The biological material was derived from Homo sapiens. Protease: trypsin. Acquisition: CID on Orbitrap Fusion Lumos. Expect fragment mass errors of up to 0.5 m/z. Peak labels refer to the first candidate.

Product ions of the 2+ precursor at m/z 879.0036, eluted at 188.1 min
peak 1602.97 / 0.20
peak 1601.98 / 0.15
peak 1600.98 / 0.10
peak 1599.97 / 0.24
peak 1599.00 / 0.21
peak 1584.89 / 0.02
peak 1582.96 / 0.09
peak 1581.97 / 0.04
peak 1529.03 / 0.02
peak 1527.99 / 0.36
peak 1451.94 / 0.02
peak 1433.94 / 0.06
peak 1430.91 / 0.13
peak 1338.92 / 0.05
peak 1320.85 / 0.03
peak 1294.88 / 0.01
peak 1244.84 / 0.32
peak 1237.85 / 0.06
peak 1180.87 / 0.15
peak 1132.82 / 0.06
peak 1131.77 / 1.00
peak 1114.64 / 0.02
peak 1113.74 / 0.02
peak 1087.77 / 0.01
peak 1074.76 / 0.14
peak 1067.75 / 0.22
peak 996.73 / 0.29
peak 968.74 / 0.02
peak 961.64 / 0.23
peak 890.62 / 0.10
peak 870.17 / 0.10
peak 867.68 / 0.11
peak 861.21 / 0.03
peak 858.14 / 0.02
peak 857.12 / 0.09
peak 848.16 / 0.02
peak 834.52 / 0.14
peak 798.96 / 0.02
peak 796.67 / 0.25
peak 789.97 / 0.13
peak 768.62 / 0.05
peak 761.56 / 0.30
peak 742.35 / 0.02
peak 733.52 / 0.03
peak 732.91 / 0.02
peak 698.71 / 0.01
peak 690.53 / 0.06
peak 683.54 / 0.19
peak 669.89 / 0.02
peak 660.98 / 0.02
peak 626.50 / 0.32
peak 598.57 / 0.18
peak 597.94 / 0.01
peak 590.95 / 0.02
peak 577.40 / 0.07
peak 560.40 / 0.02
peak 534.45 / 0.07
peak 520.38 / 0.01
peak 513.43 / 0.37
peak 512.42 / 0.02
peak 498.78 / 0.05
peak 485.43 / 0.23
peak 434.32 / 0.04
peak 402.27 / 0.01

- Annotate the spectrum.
  1131.77 is y11 | 513.43 is b2 | 1244.84 is y12 | 626.50 is b3 | 761.56 is y7 | 996.73 is b7 | 796.67 is b5 | 961.64 is y9 | 485.43 is a2 | 1067.75 is b8 | 683.54 is b4 | 598.57 is a3 | 1180.87 is b9 | 1074.76 is y10 | 1430.91 is y13 | 867.68 is b6 | 890.62 is y8 | 870.17 is parent-H2O++ | 1582.96 is b13 | 577.40 is y5 | 690.53 is y6 | 1433.94 is b12-H2O | 1237.85 is b10 | 1132.82 is y11 13C | 1338.92 is b11 | 768.62 is a5 | 1320.85 is b11-H2O | 560.40 is y5-NH3 | 1113.74 is y11-H2O | 968.74 is a7 | 1451.94 is b12 | 520.38 is y4

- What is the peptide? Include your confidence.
  1) (+229.16)-PWIGLAEALGTLMR [0.99]